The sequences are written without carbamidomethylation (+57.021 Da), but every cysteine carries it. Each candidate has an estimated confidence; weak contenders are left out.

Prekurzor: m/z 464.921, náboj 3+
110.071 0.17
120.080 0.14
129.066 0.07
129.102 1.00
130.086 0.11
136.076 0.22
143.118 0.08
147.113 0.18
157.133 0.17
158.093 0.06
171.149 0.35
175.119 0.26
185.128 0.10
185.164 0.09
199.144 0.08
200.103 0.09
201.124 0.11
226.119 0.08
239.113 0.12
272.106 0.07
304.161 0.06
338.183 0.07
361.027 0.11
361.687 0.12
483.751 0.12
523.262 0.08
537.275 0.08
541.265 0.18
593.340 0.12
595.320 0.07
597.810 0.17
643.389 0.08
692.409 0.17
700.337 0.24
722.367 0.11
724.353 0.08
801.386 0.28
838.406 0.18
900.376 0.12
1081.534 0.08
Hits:
#1 VVIDKNEEKYR - 0.99
PTMs: none; Elemental formula: C61H101N17O20; Monoisotopic mass: 1391.7409 Da; Share of listed intensity explained: 31%; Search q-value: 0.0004; Neutral mass: 1391.741 Da
Assignments: 136.08 -> Imm-Y, 158.09 -> y1-NH3, 171.15 -> a2, 175.12 -> y1, 199.14 -> b2, 338.18 -> y2, 483.75 -> y7++, 541.27 -> y8++, 595.32 -> y4, 597.81 -> y9++, 838.41 -> y6, 1081.53 -> y8

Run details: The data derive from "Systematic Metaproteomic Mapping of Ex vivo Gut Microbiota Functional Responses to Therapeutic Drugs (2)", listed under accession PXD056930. Experimental condition: organism: human gut metagenome; material: feces (ex vivo cultured gut microbiota). Proteolysis was carried out with trypsin. Which instrument and fragmentation? Orbitrap Exploris 480 and HCD.